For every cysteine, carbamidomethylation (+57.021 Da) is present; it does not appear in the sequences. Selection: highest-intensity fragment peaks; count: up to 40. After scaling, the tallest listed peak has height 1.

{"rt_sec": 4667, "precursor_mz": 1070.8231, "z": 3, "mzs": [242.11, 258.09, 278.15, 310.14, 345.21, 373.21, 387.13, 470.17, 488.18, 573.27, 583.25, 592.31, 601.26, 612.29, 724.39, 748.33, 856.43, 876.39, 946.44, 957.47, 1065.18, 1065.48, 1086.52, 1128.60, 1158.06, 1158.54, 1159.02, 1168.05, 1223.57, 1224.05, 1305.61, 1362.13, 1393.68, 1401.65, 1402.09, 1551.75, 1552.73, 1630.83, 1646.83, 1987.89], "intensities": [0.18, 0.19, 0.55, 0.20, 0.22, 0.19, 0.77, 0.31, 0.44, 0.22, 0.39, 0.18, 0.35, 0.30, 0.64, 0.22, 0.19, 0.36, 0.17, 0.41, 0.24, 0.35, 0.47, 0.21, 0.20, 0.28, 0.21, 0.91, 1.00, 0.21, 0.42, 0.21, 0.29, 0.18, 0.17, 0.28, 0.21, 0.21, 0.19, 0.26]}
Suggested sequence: CPETLFQPSFIGMESAGIHETTYNSIMK and a sodium ion in place of a proton (+21.982 Da), position not fixed by the fragments (90%)
Measured neutral mass: 3209.447 Da
Assignments: 258.09 b2 | 278.15 y2 | 387.13 b3 | 470.17 b4-H2O | 488.18 b4 | 573.27 a5 | 583.25 b5-H2O | 592.31 y5 | 601.26 b5 | 612.29 y10^2 | 748.33 b6 | 856.43 y7 | 876.39 b7 | 957.47 y8 | 1086.52 y9 | 1159.02 y21-H2O^2 | 1168.05 y21^2 | 1223.57 y10 | 1305.61 y23^2 | 1362.13 y24^2 | 1393.68 y12 | 1402.09 b25-NH3^2 | 1551.75 y14 | 1987.89 b18

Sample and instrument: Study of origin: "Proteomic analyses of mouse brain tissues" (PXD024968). The specimen is from Mus musculus. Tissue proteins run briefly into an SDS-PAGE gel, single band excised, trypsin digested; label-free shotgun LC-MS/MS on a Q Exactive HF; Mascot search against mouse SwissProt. Digested with trypsin. Measured on Q Exactive HF (HCD).